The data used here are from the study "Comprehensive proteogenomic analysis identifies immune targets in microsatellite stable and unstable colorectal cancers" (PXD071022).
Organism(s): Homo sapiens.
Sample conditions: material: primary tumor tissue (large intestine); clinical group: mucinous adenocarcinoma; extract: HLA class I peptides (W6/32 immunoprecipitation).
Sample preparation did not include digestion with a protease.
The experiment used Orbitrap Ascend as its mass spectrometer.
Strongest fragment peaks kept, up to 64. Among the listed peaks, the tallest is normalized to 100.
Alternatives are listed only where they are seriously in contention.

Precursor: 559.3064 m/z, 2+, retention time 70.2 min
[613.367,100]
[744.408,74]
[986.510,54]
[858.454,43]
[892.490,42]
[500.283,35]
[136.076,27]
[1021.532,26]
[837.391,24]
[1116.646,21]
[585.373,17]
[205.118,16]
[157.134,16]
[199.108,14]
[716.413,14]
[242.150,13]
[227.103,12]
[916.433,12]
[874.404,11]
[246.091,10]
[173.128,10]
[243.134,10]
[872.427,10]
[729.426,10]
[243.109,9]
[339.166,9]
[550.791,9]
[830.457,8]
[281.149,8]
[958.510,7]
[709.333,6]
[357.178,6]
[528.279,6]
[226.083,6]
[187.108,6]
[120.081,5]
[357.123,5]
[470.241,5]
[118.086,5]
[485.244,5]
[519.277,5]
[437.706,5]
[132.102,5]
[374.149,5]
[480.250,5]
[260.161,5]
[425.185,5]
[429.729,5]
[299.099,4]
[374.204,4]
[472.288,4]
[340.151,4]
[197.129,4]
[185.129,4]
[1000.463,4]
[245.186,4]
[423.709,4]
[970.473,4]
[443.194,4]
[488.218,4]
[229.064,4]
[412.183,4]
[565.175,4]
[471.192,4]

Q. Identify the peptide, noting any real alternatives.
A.
1. RETIIMNQI (0.99)

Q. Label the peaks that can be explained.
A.
* 132.10 = y1
* 242.15 = y2-H2O
* 243.11 = int NQ
* 243.13 = y2-NH3
* 246.09 = int MN
* 260.16 = y2
* 357.18 = y3-NH3
* 374.15 = int MNQ
* 374.20 = y3
* 429.73 = b7++
* 472.29 = a4
* 485.24 = b8-NH3++
* 488.22 = y4-NH3
* 500.28 = b4
* 550.79 = p-NH3++
* 585.37 = a5
* 613.37 = b5
* 716.41 = a6
* 744.41 = b6
* 830.46 = a7
* 858.45 = b7
* 958.51 = a8
* 986.51 = b8
Likely co-fragmented peptide: PEYDGRGVLI, 2+, precursor 559.80. Ions: b2 227.10, y2 245.19, y7 729.43, b8 874.40, y8 892.49, y9 1021.53